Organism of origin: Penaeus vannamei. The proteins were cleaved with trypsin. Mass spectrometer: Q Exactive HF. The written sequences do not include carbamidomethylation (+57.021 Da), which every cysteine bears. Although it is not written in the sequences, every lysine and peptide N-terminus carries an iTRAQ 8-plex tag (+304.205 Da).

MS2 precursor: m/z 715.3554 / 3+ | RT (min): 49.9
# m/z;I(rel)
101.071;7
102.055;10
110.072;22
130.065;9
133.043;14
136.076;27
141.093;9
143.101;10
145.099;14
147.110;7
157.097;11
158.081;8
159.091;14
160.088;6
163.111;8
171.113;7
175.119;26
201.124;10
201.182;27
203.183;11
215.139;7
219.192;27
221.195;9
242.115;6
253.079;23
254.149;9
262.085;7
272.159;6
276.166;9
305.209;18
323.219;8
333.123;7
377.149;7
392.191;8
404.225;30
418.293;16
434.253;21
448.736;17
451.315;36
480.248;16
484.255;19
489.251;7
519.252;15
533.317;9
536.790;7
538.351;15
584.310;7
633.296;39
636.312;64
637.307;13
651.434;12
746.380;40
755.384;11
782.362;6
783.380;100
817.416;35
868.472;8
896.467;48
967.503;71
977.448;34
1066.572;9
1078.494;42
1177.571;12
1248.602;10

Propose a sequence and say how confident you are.
ESDFIAVTCALNDQTR
Chance of being right: 0.99

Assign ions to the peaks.
b4 (783.380); b6 (967.503); b3 (636.312); b5 (896.467); y9 (1078.494); y6 (746.380); y5 (633.296); y7 (817.416); y8 (977.448); y3 (404.225); y1 (175.119); b1 (434.253); y4 (519.252); imm C(cam) (133.043); y10 (1177.571); a4 (755.384); int. VT (201.124); imm E (102.055); y11 (1248.602); b7 (1066.572); y2 (276.166); int. AVT-H2O (254.149); a5 (868.472); int. TCA (333.123); int. TC (262.085); imm Q (101.071); int. AV (171.113); int. AVT (272.159)

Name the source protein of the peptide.
Glyoxylate reductase/hydroxypyruvate reductase (C7M84_005443, A0A423THN1), residues 258 to 273.

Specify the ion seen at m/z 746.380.
You are looking at y6 at m/z 746.380, which corresponds to the last 6 residues (LNDQTR), charge 1+.